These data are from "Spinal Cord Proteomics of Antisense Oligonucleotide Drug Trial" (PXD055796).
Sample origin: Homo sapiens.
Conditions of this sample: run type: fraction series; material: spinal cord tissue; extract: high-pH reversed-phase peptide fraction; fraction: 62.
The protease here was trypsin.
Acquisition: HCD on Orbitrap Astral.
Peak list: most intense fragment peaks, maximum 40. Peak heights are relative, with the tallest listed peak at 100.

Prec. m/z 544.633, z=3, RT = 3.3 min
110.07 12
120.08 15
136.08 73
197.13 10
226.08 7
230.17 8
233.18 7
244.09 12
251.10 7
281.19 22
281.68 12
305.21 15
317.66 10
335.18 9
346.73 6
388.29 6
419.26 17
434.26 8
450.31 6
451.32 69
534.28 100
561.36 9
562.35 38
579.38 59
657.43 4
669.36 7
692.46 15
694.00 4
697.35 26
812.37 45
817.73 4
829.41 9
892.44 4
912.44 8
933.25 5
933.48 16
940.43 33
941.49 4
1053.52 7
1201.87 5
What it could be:
1) (tmtpro)-NDYDQLQK(tmtpro): 0.99
Modified residues: a TMTpro tag on the N-terminus and a TMTpro tag on K8
Chemical formula: C59[13C]14H116N14[15N]4O23
Monoisotopic mass: 1630.8812 Da
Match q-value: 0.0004
Taxon: Homo sapiens
Neutral mass: 1630.877 Da
Fragment ions:
ion	m/z
b2	534.28
Y immonium	136.08
y1	451.32
y2	579.38
b4	812.37
y2-NH3	562.35
b5	940.43
b3	697.35
b1	419.26
y3	692.46
cleaved tag	305.21
internal DQ	244.09
y2-NH3++	281.68
y2-H2O	561.36
a5	912.44
a3	669.36
b6	1053.52
y3++	346.73